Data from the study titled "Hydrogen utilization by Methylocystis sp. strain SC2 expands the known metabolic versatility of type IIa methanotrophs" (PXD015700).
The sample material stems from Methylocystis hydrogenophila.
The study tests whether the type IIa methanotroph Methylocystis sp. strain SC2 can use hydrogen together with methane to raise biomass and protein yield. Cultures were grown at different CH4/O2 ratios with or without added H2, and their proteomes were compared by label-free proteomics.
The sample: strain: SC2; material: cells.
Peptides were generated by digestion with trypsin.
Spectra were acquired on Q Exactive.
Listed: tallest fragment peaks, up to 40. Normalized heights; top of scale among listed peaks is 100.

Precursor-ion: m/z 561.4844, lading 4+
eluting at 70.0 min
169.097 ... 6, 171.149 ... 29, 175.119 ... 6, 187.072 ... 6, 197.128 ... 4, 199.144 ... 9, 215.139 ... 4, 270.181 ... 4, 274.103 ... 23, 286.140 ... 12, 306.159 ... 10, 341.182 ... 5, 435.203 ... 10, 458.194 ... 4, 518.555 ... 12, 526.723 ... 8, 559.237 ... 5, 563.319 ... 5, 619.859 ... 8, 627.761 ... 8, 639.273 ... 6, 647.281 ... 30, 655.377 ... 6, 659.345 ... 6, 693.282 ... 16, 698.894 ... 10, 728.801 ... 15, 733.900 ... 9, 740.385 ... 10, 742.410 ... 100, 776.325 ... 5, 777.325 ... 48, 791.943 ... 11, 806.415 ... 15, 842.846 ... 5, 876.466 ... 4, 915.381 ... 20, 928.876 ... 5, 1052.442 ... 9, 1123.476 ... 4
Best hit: SGELGDMPAMMAHHMPDEMR
Match confidence: 0.99
Modified residues: none
Theoretical neutral mass: 2241.9098 Da
Mass error: -0.6 ppm
Observed mass: 2241.908 Da
Order not fixed by the main ion series: S1-E3, G5-D6, H14-M15, P16-D17
Peak assignments:
| m/z | ion |
|---|---|
| 777.325 | y13(2+) |
| 647.281 | y5 |
| 274.103 | b3 |
| 915.381 | y7 |
| 693.282 | y11(2+) |
| 728.801 | y12(2+) |
| 286.140 | internal LGD |
| 518.555 | y13(3+) |
| 306.159 | y2 |
| 435.203 | y3 |
| 1052.442 | y8 |
| 627.761 | y10(2+) |
| 526.723 | y8(2+) |
| 175.119 | y1 |
| 639.273 | internal PAMMAH |
| 169.097 | internal PA |
| 187.072 | internal GE |
| 559.237 | b6 |
| 928.876 | y16(2+) |
| 842.846 | y14(2+) |
| 458.194 | y7(2+) |
| 1123.476 | y9 |